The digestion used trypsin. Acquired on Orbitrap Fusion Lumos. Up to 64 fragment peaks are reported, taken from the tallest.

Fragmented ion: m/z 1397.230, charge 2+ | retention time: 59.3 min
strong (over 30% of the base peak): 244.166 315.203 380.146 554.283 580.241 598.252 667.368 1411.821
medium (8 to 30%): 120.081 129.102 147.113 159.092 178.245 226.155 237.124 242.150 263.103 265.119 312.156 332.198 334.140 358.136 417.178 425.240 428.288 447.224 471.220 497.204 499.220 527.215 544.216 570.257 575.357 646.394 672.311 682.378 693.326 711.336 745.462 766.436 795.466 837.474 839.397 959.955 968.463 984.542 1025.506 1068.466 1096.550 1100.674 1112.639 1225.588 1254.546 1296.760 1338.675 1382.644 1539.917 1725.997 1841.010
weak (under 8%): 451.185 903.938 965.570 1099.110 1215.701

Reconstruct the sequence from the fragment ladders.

The precursor is at m/z 1397.230, its charge is 2+, and its neutral mass is 2792.445 Da.

Take water plus a proton (19.018) as the start and read the y series from the C-terminus:
y1 147.113: +128.095 = K
y2 244.166: +97.053 = P
y3 315.203: +71.037 = A
y4 428.288: +113.085 = L/I
y5 575.357: +147.069 = F
y6 646.394: +71.037 = A
y7 745.462: +99.068 = V
y ion 1100.674: +355.212 = an unread stretch
y ion 1215.701: +115.027 = D
y ion 1411.821: +196.120 = perhaps P + V (order unknown)
y ion 1539.917: +128.096 = K
y ion 1725.997: +186.080 = W
y ion 1841.010: +115.013 = D
Last y -> MH+ (whole peptide): 952.44 = an unread stretch

b series from the N-terminal end, starting value H+ (1.007):
b2 265.119: +264.112 = perhaps T + Y (order unknown)
b3 380.146: +115.027 = D
b4 527.215: +147.069 = F
b5 598.252: +71.037 = A
b6 711.336: +113.084 = L/I
b7 839.397: +128.061 = Q
b9 1068.466: +229.069 = perhaps D + N (order unknown)
b10 1254.546: +186.080 = W
b11 1382.644: +128.098 = K

Given the precursor mass, the b ion at 839.397 and the y ion at 1841.010 break bonds that are 114.05 apart: N

Reading, N- to C-terminus: <gap 264.112>DFALQNDWK<gap 196.120>D<gap 355.212>VAFLAPK (unresolved stretches are given as masses). Mass does not tell L from I, so L stands for either.

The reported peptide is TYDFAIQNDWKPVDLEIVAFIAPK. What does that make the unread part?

TY weighs 264.111, for the gap of 264.112.
PV weighs 196.121, for the gap of 196.120.
LEI weighs 355.211, for the gap of 355.212.
Whole peptide: calculated 2792.443 Da, measured 2792.445.

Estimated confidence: almost certain
Fragment ions: y(1)+ at 147.11; y(2)+ at 244.17; y(3)+ at 315.20; y(4)+ at 428.29; y(5)+ at 575.36; y(6)+ at 646.39; y(7)+ at 745.46; y(10)+ at 1100.67; y(11)+ at 1215.70; y(13)+ at 1411.82; y(14)+ at 1539.92; y(15)+ at 1726.00; y(16)+ at 1841.01; b(2)+ at 265.12; b(3)+ at 380.15; b(4)+ at 527.22; b(5)+ at 598.25; b(6)+ at 711.34; b(7)+ at 839.40; b(9)+ at 1068.47; b(10)+ at 1254.55; b(11)+ at 1382.64; b(15)++ at 903.94; b(16)++ at 968.46; y(1)-H2O+ at 129.10; y(2)-H2O+ at 226.16; y(12)-H2O+ at 1296.76; b(5)-H2O+ at 580.24; b(6)-H2O+ at 693.33; b(16)-NH3++ at 959.96; a(2)+ at 237.12; a(4)+ at 499.22; a(5)+ at 570.26; internal IQ at 242.15; internal DF at 263.10; internal PVD at 312.16; internal FAI at 332.20; internal DFA at 334.14; internal QND at 358.14; internal PVDL at 425.24; internal DFAI at 447.22; internal IQND at 471.22; internal YDFA at 497.20; internal QNDW at 544.22; internal PVDLE at 554.28; internal PVDLEI at 667.37; Imm-F at 120.08; Imm-W at 159.09